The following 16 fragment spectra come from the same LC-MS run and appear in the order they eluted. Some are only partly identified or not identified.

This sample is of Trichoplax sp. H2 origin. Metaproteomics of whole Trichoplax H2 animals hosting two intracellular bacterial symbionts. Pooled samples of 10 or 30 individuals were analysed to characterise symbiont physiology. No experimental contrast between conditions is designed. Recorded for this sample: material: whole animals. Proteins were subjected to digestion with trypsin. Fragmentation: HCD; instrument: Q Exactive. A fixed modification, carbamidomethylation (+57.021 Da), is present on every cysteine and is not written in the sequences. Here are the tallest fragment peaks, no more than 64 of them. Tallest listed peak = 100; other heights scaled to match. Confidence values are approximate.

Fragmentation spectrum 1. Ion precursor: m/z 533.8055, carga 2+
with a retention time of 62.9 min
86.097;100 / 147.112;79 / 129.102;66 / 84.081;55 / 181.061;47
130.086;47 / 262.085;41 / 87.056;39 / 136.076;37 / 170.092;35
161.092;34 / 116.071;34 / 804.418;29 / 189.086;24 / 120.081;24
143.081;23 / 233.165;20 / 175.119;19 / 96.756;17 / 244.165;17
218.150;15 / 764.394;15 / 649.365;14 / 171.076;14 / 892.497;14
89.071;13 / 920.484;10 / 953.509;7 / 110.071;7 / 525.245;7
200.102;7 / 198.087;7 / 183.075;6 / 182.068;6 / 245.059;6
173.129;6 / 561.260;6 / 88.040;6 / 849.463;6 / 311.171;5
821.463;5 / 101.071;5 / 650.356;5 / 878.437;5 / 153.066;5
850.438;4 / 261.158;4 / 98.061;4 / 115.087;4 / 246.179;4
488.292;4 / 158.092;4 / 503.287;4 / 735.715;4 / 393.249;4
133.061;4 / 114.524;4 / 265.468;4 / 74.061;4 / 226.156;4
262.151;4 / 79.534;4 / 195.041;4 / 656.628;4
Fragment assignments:
147.11  y1 +K
218.15  y2 +A
953.51  y8
261.16  b2 +IF
488.29  b4 +AR
849.46  b7 +PTY
920.48  b8 +A
129.10  y1-H2O
130.09  y1-NH3
233.17  a2
821.46  a7
892.50  a8
74.06  imm T
84.08  imm K-NH3
86.10  imm L/I
120.08  imm F
136.08  imm Y
Candidate sequences:
- IFARPTYAK (confidence 55%)

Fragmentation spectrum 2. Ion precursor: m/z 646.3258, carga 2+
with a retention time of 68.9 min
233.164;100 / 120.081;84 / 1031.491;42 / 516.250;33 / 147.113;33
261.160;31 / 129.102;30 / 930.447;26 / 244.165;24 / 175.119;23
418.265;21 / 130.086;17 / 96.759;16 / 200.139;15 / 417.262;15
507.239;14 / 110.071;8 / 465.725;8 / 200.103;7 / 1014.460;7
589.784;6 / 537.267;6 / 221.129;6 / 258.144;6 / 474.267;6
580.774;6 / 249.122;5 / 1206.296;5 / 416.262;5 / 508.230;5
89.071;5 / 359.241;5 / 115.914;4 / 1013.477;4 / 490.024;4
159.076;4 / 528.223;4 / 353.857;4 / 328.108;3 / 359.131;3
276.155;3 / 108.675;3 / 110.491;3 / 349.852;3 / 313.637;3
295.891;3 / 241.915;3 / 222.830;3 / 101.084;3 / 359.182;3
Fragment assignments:
147.11  y1 +K
276.16  y2 +E
537.27  y4 +NF
930.45  y8
465.73  y8++
1031.49  y9 +T
516.25  y9++
589.78  y10++ +F
261.16  b2 +IF
129.10  y1-H2O
130.09  y1-NH3
258.14  y2-H2O
1013.48  y9-H2O
1014.46  y9-NH3
507.24  y9-H2O++
580.77  y10-H2O++
233.16  a2
159.08  TG internal
200.10  AQ internal
221.13  FT-CO internal
249.12  FT internal
528.22  HNFE internal
110.07  imm H
120.08  imm F
Candidate sequences:
- IFTGAQHNFEK (confidence 90%)

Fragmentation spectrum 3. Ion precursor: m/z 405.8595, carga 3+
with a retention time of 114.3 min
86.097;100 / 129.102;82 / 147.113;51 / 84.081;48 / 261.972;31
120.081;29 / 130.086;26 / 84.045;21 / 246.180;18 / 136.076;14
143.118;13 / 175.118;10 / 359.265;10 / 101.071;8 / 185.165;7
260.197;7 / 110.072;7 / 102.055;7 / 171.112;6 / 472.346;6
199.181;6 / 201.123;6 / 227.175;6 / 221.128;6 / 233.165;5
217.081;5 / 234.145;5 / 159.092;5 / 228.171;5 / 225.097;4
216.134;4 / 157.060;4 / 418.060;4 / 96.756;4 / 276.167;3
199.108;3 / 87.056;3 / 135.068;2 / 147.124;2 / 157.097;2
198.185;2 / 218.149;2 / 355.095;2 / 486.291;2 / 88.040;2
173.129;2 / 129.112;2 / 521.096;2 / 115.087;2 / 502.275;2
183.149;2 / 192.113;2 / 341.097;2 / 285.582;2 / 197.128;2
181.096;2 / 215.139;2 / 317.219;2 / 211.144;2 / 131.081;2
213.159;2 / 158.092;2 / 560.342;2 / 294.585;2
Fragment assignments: no ion series assigned
Candidate sequences: none found

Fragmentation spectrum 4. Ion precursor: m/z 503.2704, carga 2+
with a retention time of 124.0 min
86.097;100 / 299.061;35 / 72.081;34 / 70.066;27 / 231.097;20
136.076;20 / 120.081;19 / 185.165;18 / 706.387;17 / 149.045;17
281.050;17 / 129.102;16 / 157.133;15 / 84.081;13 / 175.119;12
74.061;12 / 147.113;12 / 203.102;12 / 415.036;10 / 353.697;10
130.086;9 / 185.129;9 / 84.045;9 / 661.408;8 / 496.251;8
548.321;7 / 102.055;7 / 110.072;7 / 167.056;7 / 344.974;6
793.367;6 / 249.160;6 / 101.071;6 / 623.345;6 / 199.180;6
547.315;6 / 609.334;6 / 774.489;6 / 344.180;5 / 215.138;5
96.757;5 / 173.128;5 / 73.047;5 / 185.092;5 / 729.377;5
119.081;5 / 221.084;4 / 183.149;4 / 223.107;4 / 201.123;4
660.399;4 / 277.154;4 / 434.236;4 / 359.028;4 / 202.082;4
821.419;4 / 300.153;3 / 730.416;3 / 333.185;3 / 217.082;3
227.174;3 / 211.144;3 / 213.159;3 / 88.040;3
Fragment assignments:
175.12  y1 +R
333.19  y3 +TG
496.25  y4 +Y
609.33  y5 +L
706.39  y6 +P
353.70  y6++
821.42  y7 +D
185.13  b2 +LA
300.15  b3 +D
157.13  a2
70.07  imm P
74.06  imm T
86.10  imm L/I
88.04  imm D
136.08  imm Y
Candidate sequences:
- LADPLYTGR (confidence 80%)
Looks chimeric with: TEIIISATR [z=2] - b2 231.10, b3 344.18, y4 434.24, y5 547.32, y6 660.40

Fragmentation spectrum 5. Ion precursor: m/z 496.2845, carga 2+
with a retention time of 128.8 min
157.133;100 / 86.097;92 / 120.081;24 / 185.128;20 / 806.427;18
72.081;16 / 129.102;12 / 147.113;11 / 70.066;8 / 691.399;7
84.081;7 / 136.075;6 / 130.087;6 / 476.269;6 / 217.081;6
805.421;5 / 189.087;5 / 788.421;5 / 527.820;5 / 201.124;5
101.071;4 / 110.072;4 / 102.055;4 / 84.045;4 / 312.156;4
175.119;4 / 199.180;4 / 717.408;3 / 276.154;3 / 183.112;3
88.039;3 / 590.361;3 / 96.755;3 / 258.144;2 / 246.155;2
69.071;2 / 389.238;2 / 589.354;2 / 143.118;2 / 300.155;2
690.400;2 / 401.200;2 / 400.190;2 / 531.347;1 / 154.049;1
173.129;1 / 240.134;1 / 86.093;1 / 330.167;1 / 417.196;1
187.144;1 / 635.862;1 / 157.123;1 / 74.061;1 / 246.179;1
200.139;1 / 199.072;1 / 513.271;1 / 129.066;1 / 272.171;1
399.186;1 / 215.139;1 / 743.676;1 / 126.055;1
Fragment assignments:
147.11  y1 +K
276.15  y2 +E
389.24  y3 +I
476.27  y4 +S
690.40  y6 +LT
129.10  y1-H2O
130.09  y1-NH3
258.14  y2-H2O
74.06  a1
312.16  SIE-H2O internal
330.17  SIE internal
72.08  imm V
84.05  imm E-H2O
84.08  imm K-NH3
86.10  imm L/I
102.06  imm E
Candidate sequences:
- TTVLTSIEK (confidence 60%)

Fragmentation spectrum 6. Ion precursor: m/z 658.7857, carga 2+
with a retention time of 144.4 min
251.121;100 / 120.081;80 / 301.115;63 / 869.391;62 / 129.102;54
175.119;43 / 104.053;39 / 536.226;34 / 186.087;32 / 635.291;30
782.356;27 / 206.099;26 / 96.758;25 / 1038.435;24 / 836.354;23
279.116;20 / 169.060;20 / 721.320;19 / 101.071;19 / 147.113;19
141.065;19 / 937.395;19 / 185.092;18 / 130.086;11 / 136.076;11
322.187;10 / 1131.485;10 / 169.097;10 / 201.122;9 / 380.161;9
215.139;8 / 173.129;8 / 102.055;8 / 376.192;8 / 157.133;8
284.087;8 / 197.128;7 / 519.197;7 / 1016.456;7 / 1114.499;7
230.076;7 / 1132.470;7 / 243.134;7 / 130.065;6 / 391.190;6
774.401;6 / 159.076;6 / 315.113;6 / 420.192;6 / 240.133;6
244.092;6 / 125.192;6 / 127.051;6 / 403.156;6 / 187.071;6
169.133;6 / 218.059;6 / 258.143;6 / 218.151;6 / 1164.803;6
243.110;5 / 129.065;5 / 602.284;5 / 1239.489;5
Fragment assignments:
175.12  y1 +R
376.19  y3 +SN
536.23  y4 +C
635.29  y5 +V
782.36  y6 +F
869.39  y7 +S
1016.46  y8 +F
1131.49  y9 +D
186.09  b2 +AN
301.12  b3 +D
519.20  y4-NH3
169.06  b2-NH3
284.09  b3-NH3
120.08  imm F
Candidate sequences:
- ANDFSFVCSNR (confidence 99%)

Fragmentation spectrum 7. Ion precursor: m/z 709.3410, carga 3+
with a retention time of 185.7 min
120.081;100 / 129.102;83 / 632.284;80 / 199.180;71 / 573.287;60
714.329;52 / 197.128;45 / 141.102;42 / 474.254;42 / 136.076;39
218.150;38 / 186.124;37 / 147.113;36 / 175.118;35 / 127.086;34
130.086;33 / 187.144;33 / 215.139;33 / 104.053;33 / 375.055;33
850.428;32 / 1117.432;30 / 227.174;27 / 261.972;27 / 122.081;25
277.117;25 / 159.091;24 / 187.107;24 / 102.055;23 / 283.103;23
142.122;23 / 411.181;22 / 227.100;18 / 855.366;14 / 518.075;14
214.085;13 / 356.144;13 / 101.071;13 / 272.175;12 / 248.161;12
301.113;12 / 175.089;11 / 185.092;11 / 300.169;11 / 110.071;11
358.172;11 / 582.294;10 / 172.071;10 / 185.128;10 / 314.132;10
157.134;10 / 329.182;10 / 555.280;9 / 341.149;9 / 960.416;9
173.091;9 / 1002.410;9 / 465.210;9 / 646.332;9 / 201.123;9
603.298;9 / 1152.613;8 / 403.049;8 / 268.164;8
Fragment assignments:
147.11  y1 +K
218.15  y2 +A
573.29  y5 +PEE
714.33  y13++
301.11  b3 +EGN
129.10  y1-H2O
130.09  y1-NH3
201.12  y2-NH3
329.18  y3-H2O
555.28  y5-H2O
283.10  b3-H2O
102.06  a1
Candidate sequences:
- EGNLSVVPPTDCANVPEEAK (confidence 90%)

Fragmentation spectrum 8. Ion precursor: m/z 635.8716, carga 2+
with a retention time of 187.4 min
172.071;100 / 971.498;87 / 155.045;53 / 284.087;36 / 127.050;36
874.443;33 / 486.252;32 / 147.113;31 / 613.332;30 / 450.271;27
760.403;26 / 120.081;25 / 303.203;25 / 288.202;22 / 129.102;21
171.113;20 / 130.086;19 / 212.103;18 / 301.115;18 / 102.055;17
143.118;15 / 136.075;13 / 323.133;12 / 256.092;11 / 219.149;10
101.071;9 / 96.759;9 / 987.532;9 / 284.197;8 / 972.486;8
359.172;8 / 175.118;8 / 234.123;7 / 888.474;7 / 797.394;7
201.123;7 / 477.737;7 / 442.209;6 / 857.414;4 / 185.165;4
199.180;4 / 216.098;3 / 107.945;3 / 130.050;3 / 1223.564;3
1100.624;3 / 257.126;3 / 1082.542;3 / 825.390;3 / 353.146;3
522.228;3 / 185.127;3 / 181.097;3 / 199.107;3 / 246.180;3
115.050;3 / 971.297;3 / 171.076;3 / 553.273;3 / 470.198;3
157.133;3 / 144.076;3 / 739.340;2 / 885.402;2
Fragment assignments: no ion series assigned
Candidate sequences: none found
Some peaks fit a peptide that may have been co-isolated: GNEPNFYFGVK [z=2] - y1 147.11, b2 172.07, y2 246.18, b3 301.12, y3 303.20, y4 450.27, y5 613.33, y6 760.40, y7 874.44, y8 971.50

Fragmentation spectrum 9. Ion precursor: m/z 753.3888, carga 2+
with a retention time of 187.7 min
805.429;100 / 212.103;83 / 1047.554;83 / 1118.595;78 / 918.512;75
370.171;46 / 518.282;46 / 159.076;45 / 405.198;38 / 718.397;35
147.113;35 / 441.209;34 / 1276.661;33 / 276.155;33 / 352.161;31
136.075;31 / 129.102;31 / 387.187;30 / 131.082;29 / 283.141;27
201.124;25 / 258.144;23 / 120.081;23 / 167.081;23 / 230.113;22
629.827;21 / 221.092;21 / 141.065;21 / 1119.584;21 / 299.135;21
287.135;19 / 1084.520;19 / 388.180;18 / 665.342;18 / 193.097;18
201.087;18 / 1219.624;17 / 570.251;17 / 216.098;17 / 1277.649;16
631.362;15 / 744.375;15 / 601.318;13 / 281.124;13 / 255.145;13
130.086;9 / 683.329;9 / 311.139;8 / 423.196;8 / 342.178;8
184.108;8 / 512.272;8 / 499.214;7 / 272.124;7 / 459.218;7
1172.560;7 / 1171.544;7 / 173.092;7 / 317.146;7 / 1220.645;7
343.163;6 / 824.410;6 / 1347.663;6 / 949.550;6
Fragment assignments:
147.11  y1 +K
276.16  y2 +E
405.20  y3 +E
518.28  y4 +I
1119.58  y9
258.14  b2 +EK
387.19  b3 +E
129.10  y1-H2O
130.09  y1-NH3
744.38  parent-H2O++
Candidate sequences:
- EKENRLM[+15.9949]AIEEK (confidence 55%)

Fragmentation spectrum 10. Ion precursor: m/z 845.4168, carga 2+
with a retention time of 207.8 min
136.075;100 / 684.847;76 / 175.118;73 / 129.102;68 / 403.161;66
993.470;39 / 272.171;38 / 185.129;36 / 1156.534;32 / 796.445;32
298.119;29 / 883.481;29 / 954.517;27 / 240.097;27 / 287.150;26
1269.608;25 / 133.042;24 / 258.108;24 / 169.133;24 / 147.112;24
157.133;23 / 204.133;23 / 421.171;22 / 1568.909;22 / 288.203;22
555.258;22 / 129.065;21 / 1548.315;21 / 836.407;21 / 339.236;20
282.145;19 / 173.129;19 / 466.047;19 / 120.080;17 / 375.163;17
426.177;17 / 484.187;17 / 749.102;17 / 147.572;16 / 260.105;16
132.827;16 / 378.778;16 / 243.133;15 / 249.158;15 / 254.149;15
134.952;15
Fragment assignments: no ion series assigned
Candidate sequences: no reliable match

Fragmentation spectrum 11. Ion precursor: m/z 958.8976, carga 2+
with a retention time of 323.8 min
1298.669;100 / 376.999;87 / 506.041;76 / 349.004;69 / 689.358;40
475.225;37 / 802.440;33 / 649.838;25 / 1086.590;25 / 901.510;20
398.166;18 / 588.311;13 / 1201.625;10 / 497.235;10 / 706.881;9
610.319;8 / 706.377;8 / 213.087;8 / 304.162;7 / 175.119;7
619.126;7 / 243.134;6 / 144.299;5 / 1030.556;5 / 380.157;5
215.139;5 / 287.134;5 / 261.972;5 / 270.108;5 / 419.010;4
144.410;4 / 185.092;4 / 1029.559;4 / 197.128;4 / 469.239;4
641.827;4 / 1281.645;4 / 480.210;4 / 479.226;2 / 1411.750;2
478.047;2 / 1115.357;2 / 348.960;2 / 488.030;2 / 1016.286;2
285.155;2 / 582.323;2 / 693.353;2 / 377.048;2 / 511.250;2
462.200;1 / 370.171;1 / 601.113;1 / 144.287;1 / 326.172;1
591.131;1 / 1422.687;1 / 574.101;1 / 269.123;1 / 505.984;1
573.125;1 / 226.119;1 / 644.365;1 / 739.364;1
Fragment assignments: no ion series assigned
Candidate sequences: none found

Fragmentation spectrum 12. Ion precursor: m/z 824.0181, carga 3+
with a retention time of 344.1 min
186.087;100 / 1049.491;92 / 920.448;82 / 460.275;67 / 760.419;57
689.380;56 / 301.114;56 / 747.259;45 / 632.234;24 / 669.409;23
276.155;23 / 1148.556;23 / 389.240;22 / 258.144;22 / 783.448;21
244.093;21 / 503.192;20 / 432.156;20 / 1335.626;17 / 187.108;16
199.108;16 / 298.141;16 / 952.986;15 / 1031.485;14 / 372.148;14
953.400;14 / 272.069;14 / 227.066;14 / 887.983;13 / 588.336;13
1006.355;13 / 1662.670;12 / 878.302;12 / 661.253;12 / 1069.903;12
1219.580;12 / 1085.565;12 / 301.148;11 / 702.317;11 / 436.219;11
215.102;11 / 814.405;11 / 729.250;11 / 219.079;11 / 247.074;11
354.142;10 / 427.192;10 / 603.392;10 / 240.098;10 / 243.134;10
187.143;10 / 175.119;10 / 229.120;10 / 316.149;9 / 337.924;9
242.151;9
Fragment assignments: no ion series assigned
Candidate sequences: unknown

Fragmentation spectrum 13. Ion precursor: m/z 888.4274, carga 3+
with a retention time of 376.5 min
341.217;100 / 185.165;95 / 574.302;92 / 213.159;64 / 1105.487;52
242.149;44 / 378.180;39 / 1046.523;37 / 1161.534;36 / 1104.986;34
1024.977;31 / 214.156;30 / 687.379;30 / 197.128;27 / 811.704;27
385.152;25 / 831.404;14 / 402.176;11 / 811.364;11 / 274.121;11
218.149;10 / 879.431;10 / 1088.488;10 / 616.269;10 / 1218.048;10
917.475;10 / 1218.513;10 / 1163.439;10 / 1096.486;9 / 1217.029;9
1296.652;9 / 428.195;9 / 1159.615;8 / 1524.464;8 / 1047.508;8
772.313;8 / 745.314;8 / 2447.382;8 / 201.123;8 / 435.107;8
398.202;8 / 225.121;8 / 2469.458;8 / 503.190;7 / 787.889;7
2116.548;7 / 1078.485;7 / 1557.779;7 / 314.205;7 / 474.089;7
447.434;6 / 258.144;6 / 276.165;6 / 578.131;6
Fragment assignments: no ion series assigned
Candidate sequences: no peptide assigned

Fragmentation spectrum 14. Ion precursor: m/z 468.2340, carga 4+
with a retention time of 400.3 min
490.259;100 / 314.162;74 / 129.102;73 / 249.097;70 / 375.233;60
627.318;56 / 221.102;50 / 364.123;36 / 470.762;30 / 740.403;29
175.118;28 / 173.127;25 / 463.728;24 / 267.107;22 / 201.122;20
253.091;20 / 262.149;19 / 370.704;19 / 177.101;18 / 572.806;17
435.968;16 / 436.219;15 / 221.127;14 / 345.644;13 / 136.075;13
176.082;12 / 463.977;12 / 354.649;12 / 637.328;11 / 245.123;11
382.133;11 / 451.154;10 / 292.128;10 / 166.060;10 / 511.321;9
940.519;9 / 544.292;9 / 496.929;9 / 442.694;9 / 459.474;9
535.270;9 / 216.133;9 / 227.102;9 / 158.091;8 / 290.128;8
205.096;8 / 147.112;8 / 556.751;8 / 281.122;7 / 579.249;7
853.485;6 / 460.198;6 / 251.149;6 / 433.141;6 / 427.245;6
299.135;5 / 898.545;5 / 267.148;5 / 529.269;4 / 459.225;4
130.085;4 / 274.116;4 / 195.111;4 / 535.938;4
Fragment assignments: no ion series assigned
Candidate sequences: none found

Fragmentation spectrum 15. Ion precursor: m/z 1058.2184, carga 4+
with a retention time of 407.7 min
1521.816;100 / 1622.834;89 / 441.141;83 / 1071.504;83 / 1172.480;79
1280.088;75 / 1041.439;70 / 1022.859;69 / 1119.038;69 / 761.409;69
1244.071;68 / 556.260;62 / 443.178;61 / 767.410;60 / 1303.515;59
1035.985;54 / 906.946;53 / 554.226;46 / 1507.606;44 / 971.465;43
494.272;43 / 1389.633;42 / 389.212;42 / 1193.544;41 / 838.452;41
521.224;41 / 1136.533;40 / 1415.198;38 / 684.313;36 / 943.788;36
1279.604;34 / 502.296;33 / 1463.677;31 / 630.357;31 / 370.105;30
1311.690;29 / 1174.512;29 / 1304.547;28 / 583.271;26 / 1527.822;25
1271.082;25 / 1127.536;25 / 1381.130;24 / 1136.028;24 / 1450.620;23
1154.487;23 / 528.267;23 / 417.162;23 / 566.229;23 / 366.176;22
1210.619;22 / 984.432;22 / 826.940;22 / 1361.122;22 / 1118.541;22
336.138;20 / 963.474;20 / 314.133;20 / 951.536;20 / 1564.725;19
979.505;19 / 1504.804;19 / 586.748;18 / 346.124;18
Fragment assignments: no ion series assigned
Candidate sequences: unidentified

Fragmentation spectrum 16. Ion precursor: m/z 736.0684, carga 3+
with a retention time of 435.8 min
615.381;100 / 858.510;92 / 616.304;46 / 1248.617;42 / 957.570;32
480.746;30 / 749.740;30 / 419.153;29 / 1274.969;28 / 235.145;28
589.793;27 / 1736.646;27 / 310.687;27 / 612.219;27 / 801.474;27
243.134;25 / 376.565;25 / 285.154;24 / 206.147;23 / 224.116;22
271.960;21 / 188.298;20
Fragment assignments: no ion series assigned
Candidate sequences: none found